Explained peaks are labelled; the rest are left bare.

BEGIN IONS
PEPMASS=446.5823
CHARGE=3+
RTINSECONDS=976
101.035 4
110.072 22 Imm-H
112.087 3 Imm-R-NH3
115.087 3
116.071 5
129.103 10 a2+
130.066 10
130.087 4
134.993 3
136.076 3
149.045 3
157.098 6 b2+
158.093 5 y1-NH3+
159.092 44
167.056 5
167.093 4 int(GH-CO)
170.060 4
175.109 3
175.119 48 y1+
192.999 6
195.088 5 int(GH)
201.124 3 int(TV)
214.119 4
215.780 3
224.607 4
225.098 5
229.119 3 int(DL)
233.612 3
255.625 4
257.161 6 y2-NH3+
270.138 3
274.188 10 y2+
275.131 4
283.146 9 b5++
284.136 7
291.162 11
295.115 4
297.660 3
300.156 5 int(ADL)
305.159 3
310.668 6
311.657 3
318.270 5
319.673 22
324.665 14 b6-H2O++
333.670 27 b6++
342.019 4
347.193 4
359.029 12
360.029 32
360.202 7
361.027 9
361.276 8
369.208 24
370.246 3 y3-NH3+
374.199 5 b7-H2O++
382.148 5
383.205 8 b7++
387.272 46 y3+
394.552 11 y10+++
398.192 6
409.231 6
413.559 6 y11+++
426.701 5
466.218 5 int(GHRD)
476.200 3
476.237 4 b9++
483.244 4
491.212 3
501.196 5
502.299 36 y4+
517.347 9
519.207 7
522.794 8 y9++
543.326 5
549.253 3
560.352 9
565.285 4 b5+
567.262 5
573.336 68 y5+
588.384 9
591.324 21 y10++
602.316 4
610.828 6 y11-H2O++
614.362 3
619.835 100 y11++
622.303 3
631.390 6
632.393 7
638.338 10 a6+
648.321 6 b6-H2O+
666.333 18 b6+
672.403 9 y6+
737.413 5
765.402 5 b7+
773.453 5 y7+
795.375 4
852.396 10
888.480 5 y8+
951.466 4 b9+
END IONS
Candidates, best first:
  VGHRDTVADLVR - 99%
Mods: none | Chemical formula: C56H96N20O18 | Precursor mass error: +2.9 ppm | Bonds covered: 11 of 11 | Protein's organism: Candidatus Nitrospira | Order not fixed by the main ion series: none

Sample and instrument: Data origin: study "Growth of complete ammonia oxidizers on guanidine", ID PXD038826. Species of origin: Candidatus Nitrospira inopinata. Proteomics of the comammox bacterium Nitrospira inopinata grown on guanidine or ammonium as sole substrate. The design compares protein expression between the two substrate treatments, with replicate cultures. Proteolytic enzyme: trypsin. Spectra were acquired by HCD fragmentation; the instrument was Q Exactive HF.